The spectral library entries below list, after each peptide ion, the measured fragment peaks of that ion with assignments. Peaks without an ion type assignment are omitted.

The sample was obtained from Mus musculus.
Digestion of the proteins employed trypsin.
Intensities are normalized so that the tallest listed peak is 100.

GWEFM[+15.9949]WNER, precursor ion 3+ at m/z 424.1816
102.055 9 imm. E
104.053 16 imm. M
120.081 38 imm. F
159.092 78 imm. W
175.119 38 y1
216.113 91 a2
244.108 75 b2
286.151 7 y2-H2O
294.131 7 y4-NH3++
304.161 39 y2
373.151 28 b3
401.177 14 y3-NH3
418.204 75 y3
587.257 20 y4-NH3
604.283 100 y4
687.320 18 y5-CH4SO
751.316 10 y5
Probability correct: 0.99

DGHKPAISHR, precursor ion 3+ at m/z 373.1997
110.072 44 imm. H
145.061 6 a2
156.592 6 y2++
175.119 42 y1
200.108 10 y3++
292.103 5 b3-H2O
303.653 5 b6++
310.114 17 b3
312.177 18 y2
315.850 11 y8+++
334.857 7 y9+++
340.694 8 y6++
367.197 6 precursor-H2O+++
382.184 5 y3-NH3
399.210 100 y3
404.742 6 y7++
438.208 8 b4
512.294 22 y4
583.330 11 y5
606.299 14 b6
680.382 21 y6
Probability correct: 0.99

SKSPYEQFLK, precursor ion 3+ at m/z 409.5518
102.055 15 imm. E
120.081 97 imm. F
129.102 24 y1-H2O
130.086 9 y1-NH3
136.076 100 imm. Y
147.113 16 y1
204.134 9 y3++
216.134 5 b2
260.197 6 y2
303.166 4 b3
400.218 10 b4
407.269 6 y3
517.313 3 y4-H2O
518.298 7 y4-NH3
535.323 3 y4
646.356 6 y5-H2O
664.367 7 y5
Probability correct: 0.99

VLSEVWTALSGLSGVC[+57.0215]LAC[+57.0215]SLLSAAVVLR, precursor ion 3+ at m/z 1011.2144
133.043 18 imm. C(cam)
159.091 11 imm. W
175.119 34 y1
185.165 14 a2
201.123 7 int LS
213.160 18 b2
217.082 8 int SE
246.126 9 int C[+57.0215]L-CO
271.176 6 y2-NH3
274.121 10 int C[+57.0215]L
288.203 35 y2
316.150 13 int SEV
329.181 6 int ALSG
345.159 16 int C[+57.0215]LA
387.271 50 y3
411.224 7 b4-H2O
429.235 21 b4
486.340 32 y4
528.305 17 b5
557.380 38 y5
628.415 53 y6
696.373 7 b6-H2O
714.380 11 b6
715.447 100 y7
797.419 7 b7-H2O
815.429 6 b7
828.532 81 y8
868.456 12 b8-H2O
886.471 12 b8
941.617 30 y9
981.537 8 b9-H2O
999.551 16 b9
1028.646 43 y10
1068.563 7 b10-H2O
1086.575 6 b10
1188.676 62 y11
1259.715 46 y12
1372.804 12 y13
1532.836 21 y14
1533.837 28 y14 13C
Probability correct: 0.99